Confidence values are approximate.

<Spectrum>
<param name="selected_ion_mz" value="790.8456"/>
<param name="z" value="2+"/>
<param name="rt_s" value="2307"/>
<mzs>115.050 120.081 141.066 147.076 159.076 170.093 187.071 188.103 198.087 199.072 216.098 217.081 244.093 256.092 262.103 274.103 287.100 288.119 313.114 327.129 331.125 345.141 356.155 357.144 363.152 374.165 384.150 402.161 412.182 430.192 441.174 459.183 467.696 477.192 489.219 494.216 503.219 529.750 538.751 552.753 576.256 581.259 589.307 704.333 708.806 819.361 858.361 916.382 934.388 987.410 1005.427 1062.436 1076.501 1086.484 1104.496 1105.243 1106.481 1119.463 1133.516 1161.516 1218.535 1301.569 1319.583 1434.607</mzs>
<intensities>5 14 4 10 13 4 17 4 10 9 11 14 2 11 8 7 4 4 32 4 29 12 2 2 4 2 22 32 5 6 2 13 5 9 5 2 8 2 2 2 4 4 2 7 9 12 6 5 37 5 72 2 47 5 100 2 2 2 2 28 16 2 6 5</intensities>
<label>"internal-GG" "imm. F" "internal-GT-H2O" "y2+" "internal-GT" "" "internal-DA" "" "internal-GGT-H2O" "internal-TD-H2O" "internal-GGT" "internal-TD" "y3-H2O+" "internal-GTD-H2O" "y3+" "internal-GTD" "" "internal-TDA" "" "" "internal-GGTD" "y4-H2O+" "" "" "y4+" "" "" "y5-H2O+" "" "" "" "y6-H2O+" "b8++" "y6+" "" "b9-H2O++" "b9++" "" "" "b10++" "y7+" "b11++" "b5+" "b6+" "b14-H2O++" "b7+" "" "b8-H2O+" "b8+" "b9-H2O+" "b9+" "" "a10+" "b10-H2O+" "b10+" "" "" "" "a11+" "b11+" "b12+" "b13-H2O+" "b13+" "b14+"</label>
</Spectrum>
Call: FGLRDDDDAVGGTDAG - 99%
Modifications: none
Calculated mass: 1579.6750 Da
Precursor error: +1.0 ppm
Share of listed intensity explained: 85%
Backbone bonds with an ion: 10 of 15
Protein's organism: Frankia alni
Neutral mass: 1579.677 Da
Order taken from the database: F1-D5, A15-G16

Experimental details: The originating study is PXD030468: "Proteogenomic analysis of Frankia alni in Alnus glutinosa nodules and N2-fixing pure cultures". The material is from Frankia alni. Sample conditions: strain: ACN14a. The peptides result from digestion with trypsin. These spectra were measured on Q Exactive HF.